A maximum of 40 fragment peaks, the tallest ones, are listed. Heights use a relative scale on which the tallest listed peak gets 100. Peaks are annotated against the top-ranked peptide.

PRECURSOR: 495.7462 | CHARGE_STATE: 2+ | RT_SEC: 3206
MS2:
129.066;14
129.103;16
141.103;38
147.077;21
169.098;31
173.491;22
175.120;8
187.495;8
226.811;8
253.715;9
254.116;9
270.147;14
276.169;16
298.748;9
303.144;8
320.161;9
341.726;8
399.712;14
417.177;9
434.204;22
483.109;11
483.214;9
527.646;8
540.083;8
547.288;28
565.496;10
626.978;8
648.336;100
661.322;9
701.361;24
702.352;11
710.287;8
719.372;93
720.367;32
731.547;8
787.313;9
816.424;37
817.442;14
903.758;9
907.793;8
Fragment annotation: internal-PA-CO = 141.103, a2 = 147.077, internal-PA = 169.098, y1 = 175.120, b3-H2O = 254.116, internal-PAT = 270.147, y7-H2O^2 = 399.712, y4 = 547.288, y5 = 648.336, y6-H2O = 701.361, y6-NH3 = 702.352, y6 = 719.372, y7 = 816.424
Best hit: SSPATADK(cm)R (0.70)

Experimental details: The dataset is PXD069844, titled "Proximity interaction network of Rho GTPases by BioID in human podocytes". Sample origin: Homo sapiens. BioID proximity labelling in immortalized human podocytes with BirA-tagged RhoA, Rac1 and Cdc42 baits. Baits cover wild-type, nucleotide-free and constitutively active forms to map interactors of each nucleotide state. Enzyme: trypsin. The data come from Orbitrap Fusion.